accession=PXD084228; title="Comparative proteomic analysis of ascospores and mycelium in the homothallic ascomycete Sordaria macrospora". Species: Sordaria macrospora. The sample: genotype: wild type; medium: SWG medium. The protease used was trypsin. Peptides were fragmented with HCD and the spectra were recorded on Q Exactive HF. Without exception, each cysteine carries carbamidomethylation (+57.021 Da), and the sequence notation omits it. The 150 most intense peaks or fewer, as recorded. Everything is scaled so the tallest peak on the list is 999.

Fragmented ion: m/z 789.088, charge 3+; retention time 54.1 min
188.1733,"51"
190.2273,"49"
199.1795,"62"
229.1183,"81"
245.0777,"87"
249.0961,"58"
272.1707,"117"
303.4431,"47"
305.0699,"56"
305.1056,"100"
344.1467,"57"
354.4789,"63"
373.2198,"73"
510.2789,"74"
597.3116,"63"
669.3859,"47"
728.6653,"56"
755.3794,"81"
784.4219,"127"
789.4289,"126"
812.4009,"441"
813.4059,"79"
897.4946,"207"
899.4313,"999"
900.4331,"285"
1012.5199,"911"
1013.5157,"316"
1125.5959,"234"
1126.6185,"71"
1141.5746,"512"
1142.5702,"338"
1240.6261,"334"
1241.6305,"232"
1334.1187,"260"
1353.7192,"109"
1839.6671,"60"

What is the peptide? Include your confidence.
KAGLDALDIDEVILSGGTSHTPR (prob. 99%)

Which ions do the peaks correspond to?
internal LD 229.1183; internal DE 245.0777; y2 272.1707; internal DID 344.1467; y3 373.2198; y4 510.2789; y5 597.3116; b7 669.3859; y7 755.3794; b8 784.4219; y8 812.4009; y8 isotope 813.4059; b9 897.4946; y9 899.4313; y9 isotope 900.4331; b10 1012.5199; b10 isotope 1013.5157; y11 1125.5959; b11 1141.5746; b11 isotope 1142.5702; b12 1240.6261; b12 isotope 1241.6305; b13 1353.7192

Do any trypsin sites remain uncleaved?
Count: 1. Location: after K1.

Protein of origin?
Ribosome-associated complex subunit SSZ1 (SMACR_01370, A0A8S8ZW18), residues 333 to 355.

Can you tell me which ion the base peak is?
m/z 899.4313 is due to y9, that is, the last 9 residues (SGGTSHTPR), charge 1+.

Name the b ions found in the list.
b7, b8, b9, b10, b11, b12 and b13.